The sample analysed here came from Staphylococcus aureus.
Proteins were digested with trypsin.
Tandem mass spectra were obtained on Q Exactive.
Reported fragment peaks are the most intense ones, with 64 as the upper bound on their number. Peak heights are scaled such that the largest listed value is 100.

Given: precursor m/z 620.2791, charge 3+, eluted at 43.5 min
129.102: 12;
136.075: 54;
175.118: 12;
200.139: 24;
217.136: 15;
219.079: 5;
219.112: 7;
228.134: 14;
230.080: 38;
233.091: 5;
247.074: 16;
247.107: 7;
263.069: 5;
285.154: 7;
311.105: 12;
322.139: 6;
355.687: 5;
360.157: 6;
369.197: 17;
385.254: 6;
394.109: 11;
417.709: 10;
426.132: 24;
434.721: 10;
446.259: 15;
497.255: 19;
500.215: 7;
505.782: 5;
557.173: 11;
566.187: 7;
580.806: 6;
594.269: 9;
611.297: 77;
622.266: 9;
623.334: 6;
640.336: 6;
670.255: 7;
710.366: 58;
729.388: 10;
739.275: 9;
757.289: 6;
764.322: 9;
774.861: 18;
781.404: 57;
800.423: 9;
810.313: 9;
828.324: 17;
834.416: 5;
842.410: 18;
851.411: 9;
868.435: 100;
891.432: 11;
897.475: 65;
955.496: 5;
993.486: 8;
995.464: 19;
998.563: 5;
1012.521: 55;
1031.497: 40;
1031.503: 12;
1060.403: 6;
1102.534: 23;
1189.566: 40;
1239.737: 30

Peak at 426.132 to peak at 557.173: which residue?
The gap comes to 131.041. The residue that fits is methionine (M), residue mass 131.040.

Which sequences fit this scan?
YM(+15.99)DMLSAYSAVNQGHR (secure, 99%)

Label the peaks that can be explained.
imm. Y 136.08
y1 175.12
internal DM-CO 219.08
internal DM 247.07
b2-CH4SO 247.11
internal M(+15.99)D 263.07
internal AVN 285.15
b2 311.11
internal SAY 322.14
y6^2+ 355.69
internal DML 360.16
y3 369.20
internal M(+15.99)DM 394.11
b3 426.13
y8^2+ 434.72
y4 497.26
b4 557.17
y5-NH3 594.27
y5 611.30
b5 670.26
y6 710.37
b6-H2O 739.28
b6 757.29
b7-CH4SO 764.32
y14^2+ 774.86
y7 781.40
b7-H2O 810.31
b7 828.32
y8-NH3 851.41
y8 868.44
y9 1031.50
b9-H2O 1060.40
y10 1102.53
y11 1189.57
Likely also present: LDIPANTEPIR, 2+, precursor 619.84. Ions: y3 385.25, y6 729.39, y7 800.42, y8 897.48